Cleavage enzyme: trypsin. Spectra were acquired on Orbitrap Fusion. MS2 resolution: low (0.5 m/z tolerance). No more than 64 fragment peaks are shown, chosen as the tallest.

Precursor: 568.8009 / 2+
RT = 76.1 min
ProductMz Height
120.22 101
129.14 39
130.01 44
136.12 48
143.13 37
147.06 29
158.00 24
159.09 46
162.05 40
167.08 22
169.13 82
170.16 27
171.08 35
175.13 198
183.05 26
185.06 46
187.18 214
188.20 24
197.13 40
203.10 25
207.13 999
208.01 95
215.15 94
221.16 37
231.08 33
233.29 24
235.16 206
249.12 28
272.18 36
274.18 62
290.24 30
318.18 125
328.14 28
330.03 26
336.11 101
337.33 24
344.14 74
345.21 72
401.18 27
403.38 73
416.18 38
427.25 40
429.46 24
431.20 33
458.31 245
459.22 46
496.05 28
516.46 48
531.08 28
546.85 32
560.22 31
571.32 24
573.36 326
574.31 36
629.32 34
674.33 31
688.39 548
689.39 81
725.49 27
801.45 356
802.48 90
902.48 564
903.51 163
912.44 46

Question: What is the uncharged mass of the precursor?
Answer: The neutral mass is 1135.587 Da, from (m/z − 1.00728) × 2.

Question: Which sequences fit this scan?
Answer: SFTLDDLAVR
Confidence: confident

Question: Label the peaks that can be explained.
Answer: 120.22 -> F immonium, 175.13 -> y1, 207.13 -> a2, 235.16 -> b2, 274.18 -> y2, 318.18 -> b3-H2O, 336.11 -> b3, 401.18 -> y7^2+, 431.20 -> b4-H2O, 458.31 -> y4, 459.22 -> y4 isotope, 573.36 -> y5, 574.31 -> y5 isotope, 688.39 -> y6, 689.39 -> y6 isotope, 801.45 -> y7, 802.48 -> y7 isotope, 902.48 -> y8, 903.51 -> y8 isotope